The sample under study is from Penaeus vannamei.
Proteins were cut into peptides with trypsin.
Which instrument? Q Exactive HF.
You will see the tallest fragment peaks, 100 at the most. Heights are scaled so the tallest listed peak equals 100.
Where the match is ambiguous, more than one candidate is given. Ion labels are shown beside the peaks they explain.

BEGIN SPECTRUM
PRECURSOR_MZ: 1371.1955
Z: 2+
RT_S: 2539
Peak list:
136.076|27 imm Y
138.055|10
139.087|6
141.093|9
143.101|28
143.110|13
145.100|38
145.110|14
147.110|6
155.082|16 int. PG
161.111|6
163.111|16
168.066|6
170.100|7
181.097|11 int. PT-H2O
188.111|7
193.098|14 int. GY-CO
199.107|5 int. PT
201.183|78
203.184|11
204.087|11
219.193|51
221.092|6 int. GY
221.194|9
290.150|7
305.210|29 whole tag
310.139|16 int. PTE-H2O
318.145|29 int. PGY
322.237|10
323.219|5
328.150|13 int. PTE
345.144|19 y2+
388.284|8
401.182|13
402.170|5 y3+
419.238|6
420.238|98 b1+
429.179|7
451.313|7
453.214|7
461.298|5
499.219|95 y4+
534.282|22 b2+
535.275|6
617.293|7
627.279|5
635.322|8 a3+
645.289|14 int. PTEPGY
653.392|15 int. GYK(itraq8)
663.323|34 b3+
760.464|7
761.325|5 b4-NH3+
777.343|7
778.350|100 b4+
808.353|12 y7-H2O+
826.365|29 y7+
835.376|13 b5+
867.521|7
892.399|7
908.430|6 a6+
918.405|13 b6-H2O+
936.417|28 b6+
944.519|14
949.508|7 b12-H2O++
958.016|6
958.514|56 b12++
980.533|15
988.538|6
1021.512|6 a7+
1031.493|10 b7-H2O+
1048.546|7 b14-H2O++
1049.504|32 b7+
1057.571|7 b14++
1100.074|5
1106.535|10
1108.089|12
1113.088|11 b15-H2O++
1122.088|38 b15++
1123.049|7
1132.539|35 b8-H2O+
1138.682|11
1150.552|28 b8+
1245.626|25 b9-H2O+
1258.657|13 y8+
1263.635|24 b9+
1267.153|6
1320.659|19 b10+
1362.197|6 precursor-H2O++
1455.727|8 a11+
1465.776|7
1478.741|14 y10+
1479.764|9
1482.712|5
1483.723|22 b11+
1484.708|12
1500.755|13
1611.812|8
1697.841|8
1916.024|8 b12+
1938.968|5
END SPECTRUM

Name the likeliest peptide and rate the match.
{"(itraq8)-DNEDGTLTIGYK(itraq8)PTEPGYY": "99%"}

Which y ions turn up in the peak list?
y2, y3, y4, y7, y8 and y10.

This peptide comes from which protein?
Putative filamin-A isoform X4 (C7M84_021889, A0A3R7Q393), residues 367 to 385.